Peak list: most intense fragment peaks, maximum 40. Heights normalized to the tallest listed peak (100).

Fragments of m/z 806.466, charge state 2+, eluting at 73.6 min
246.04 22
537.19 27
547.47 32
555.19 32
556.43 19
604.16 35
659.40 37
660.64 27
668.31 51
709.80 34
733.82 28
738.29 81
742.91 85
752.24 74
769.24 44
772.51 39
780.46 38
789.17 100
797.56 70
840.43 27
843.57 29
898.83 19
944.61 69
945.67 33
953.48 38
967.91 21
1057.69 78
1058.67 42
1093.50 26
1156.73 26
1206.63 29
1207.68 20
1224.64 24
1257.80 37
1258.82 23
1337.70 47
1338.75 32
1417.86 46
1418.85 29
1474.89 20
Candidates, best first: {"HGC(cam)TVLTALGTILKK": 0.99}
Mods: carbamidomethylation on C3; Molecular formula: C71H126N20O20S; Monoisotopic mass: 1610.9178 Da; Explained intensity: 68%; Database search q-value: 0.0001; Stretches of unproven order: G10-I12
Identified fragments: 537.19 -> b(5)-H2O; 555.19 -> b(5); 659.40 -> y(6); 668.31 -> b(6); 709.80 -> y(13)++; 738.29 -> y(14)++; 769.24 -> b(7); 772.51 -> y(7); 797.56 -> p-H2O++; 840.43 -> b(8); 843.57 -> y(8); 944.61 -> y(9); 945.67 -> y(9) isotope; 953.48 -> b(9); 1057.69 -> y(10); 1058.67 -> y(10) isotope; 1093.50 -> b(11)-H2O; 1156.73 -> y(11); 1206.63 -> b(12)-H2O; 1207.68 -> b(12)-H2O isotope; 1224.64 -> b(12); 1257.80 -> y(12); 1258.82 -> y(12) isotope; 1337.70 -> b(13); 1338.75 -> b(13) isotope; 1417.86 -> y(13); 1418.85 -> y(13) isotope; 1474.89 -> y(14)

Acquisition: Digestion: trypsin. The fragment scans are low resolution (about ±0.5 m/z).